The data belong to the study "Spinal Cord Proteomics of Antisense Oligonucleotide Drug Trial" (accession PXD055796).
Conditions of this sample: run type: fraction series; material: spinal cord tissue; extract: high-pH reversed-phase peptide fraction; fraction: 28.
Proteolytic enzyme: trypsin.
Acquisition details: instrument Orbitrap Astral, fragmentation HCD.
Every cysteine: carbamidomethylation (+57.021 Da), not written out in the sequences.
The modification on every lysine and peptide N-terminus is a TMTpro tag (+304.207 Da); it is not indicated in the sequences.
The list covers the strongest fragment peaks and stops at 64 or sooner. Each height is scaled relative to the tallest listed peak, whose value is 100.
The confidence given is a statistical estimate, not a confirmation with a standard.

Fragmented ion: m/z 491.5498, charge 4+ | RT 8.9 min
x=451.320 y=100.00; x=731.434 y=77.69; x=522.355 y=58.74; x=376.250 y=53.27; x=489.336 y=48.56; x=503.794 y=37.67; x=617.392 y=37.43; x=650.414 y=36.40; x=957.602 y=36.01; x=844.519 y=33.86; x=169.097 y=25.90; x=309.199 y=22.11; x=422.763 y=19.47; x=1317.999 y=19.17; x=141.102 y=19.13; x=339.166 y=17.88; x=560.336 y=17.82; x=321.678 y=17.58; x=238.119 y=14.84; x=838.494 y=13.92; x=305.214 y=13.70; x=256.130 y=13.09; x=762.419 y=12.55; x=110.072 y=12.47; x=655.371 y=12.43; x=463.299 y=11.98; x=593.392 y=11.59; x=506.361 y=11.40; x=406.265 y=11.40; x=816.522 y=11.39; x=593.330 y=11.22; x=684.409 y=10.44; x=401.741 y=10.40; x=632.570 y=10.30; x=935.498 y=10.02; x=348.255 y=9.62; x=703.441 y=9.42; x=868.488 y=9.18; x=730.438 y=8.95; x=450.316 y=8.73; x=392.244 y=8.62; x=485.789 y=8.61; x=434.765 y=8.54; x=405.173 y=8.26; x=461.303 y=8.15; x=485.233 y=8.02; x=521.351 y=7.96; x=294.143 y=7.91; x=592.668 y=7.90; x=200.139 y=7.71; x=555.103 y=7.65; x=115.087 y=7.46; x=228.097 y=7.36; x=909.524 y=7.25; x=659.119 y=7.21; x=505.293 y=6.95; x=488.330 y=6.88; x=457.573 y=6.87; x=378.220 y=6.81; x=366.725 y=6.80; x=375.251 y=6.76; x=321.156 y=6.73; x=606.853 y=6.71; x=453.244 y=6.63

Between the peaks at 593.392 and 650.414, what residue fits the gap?
The difference is 57.022, which corresponds to glycine (G), residue mass 57.021.

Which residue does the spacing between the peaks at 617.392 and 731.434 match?
The separation is 114.042, consistent with asparagine (N) at residue mass 114.043.

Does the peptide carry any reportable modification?
No, none.

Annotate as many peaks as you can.
y1 +K at 451.320; y2 +A at 522.355; y3 +A at 593.392; y4 +G at 650.414; y6 +ST at 838.494; y7 +A at 909.524; y8^2 +P at 503.794; y9^2 +I at 560.336; b1 +A at 376.250; b2 +L at 489.336; b3 +Q at 617.392; b4 +N at 731.434; b5 +I at 844.519; b6 +I at 957.602; a1 at 348.255; a4 at 703.441; a5 at 816.522; int PA-CO at 141.102; int PA at 169.097; int PAS-H2O at 238.119; int PAS at 256.130; int PASTGA at 485.233; cleaved tag at 305.214

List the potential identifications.
ALQNIIPASTGAAK
Conf.: 99%

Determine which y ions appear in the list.
y1, y2, y3, y4, y6, y7, y8 and y9.

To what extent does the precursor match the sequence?
Calculated m/z 491.5513 implies an error of -3.0 ppm.